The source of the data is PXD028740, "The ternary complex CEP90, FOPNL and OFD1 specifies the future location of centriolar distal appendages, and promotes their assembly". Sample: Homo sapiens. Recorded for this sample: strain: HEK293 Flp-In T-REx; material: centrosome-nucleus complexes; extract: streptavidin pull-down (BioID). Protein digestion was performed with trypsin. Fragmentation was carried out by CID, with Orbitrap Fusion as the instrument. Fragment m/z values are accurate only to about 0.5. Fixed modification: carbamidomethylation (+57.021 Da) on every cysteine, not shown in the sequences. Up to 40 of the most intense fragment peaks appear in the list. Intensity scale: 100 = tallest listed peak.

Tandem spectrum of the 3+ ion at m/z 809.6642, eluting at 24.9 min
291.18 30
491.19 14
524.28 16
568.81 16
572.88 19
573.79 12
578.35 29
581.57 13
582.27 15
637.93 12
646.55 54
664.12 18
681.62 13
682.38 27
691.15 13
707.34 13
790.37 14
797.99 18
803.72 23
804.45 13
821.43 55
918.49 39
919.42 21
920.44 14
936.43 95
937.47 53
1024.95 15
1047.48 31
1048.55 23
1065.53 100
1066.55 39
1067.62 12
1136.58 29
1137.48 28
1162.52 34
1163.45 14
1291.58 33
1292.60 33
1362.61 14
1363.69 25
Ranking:
#1 KLSSEDEEEDEAEDDQSEASGK [high, 90%]
Mods: none
Calculated mass: 2425.9729 Da
Error: -0.9 ppm
Intensity explained: 70%
Bond coverage: 10 of 21
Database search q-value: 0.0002
Protein's organism: Homo sapiens
Interpreted peaks:
y(10)+ 1065.53
y(9)+ 936.43
y(8)+ 821.43
b(11)++ 646.55
y(9)+ isotope 937.47
b(8)+ 918.49
y(10)+ isotope 1066.55
b(10)+ 1162.52
b(11)+ 1291.58
b(11)+ isotope 1292.60
b(9)+ 1047.48
y(3)+ 291.18
y(11)+ 1136.58
y(6)+ 578.35
b(9)+ isotope 1048.55
y(11)++ 568.81
b(9)++ 524.28
b(10)+ isotope 1163.45
y(5)+ 491.19
b(12)+ 1362.61
y(13)++ 691.15